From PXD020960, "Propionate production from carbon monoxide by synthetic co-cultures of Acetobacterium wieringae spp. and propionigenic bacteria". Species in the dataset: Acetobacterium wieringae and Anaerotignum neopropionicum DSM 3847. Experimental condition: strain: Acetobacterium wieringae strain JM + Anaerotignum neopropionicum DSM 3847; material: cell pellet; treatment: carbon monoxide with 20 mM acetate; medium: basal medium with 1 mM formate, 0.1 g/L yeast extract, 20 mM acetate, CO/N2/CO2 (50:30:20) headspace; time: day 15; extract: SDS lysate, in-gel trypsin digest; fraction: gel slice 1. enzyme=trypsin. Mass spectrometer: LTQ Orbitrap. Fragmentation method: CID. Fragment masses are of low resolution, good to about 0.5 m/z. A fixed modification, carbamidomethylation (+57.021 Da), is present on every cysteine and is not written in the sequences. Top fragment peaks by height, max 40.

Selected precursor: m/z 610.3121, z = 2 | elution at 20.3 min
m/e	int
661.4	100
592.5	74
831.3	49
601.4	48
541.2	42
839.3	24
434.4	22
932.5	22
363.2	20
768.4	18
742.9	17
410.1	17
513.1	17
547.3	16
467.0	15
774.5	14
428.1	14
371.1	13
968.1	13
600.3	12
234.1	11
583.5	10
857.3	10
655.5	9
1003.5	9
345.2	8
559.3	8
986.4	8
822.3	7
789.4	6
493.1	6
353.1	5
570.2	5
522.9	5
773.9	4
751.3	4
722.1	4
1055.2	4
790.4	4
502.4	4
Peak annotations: y2 234.1 | y3 363.2 | y4 434.4 | y5 547.3 | y6 661.4 | y7 774.5 | y8 831.3 | y9 932.5 | y9(2+) 467.0 | y10 1003.5 | y10(2+) 502.4 | b6 559.3 | b9 857.3 | b10 986.4 | y3-H2O 345.2 | b4-H2O 371.1 | b5-H2O 428.1 | b6-H2O 541.2 | b8-H2O 768.4 | b9-H2O 839.3 | prec-H2O(2+) 601.4
Putative IDs:
#1 ESATGINLAESK (very strong, 99%)
Matched intensity: 68%
Cleavages seen: 9 of 11
Protein: V-type ATP synthase beta chain (ntpB, A0A136WD19)
Peptide ends: one end was not made by the enzyme